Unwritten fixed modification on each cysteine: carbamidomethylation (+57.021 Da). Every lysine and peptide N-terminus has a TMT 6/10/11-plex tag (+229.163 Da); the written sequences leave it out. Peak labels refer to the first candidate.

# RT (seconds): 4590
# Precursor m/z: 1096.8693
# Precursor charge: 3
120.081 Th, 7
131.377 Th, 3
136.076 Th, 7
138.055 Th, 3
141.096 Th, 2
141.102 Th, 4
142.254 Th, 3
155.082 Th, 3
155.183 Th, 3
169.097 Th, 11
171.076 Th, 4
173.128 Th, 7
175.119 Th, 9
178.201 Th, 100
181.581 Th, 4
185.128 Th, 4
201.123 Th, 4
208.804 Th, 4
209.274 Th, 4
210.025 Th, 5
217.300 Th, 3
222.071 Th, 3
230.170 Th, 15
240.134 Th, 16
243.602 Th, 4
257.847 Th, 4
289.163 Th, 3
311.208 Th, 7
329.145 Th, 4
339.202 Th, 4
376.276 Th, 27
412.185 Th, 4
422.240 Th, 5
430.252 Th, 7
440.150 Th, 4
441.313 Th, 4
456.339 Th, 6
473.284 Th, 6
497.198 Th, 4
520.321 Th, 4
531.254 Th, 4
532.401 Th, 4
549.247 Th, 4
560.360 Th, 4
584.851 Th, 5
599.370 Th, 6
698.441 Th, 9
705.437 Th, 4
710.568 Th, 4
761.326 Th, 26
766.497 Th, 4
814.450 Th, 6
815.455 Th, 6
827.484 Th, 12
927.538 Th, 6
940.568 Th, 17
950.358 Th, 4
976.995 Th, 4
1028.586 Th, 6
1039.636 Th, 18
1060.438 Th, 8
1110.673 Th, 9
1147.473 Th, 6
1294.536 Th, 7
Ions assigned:
175.12	y1 +R
549.25	y4 +CVD
761.33	y6 +PD
1060.44	y9 +PSD
1147.47	y10 +S
1294.54	y11 +F
599.37	b3 +QQL
698.44	b4 +V
827.48	b5 +E
940.57	b6 +L
1039.64	b7 +V
1110.67	b8 +A
329.15	int(AEQ)
120.08	imm. F
230.17	tag ion
Peptide: QQLVELVAEQADLEQAFSPSDPDCVDR
Posterior probability: 90%
Lower-ranked matches: none close
Mods: only the fixed ones
Formula: C137[13C]4H223N36[15N]O51S
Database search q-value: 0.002
Organism: Mus musculus
Neutral mass: 3287.586 Da
Residues the ladder does not order: Q1-L3, E9-A16, P19-D21, P22-D23, C24-D26

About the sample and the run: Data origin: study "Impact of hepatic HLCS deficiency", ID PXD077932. The sample derives from Mus musculus. Conditions of this sample: run type: fraction series; material: liver; genotype: Hlcs floxed; time: 24 h fasted; tmt mix: eGFP-injected control and iCre-injected Hlcs liver knockout; fraction: 13. Enzyme: trypsin. Instrument: Orbitrap Fusion Lumos, HCD.